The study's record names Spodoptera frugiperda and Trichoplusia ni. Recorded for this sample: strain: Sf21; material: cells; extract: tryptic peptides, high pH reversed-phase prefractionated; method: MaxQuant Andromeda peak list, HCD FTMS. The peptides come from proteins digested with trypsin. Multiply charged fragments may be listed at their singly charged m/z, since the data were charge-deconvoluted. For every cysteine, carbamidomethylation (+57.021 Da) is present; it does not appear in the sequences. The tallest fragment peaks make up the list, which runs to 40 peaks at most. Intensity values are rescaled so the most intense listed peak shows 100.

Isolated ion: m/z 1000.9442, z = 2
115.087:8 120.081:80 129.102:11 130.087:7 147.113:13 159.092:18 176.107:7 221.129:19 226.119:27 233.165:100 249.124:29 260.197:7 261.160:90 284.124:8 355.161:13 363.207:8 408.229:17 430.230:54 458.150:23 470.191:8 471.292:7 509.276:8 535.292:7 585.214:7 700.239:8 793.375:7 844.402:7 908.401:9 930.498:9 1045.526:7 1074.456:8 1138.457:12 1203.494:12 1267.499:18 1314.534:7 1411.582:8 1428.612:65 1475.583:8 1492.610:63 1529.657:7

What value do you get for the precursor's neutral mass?
1999.874 Da, i.e. (m/z − 1.00728) × 2.

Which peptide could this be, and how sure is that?
FIFTPQEDDDEEM[Oxidation]QLK (prob. 0.99)

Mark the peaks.
- F immonium, 120.081
- y1-H2O, 129.102
- y1-NH3, 130.087
- y1, 147.113
- int(FT-CO), 221.129
- int(PQ), 226.119
- a2, 233.165
- int(FT), 249.124
- y2, 260.197
- b2, 261.160
- int(PQE), 355.161
- b3, 408.229
- int(PQED), 470.191
- y4-CH4SO, 471.292
- b4, 509.276
- y4, 535.292
- int(PQEDD), 585.214
- int(PQEDDD), 700.239
- y6, 793.375
- y7-CH4SO, 844.402
- y7, 908.401
- y9-CH4SO, 1074.456
- y9, 1138.457
- y10-CH4SO, 1203.494
- y10, 1267.499
- y12-CH4SO, 1428.612
- y12-NH3, 1475.583
- y12, 1492.610
- y13-CH4SO, 1529.657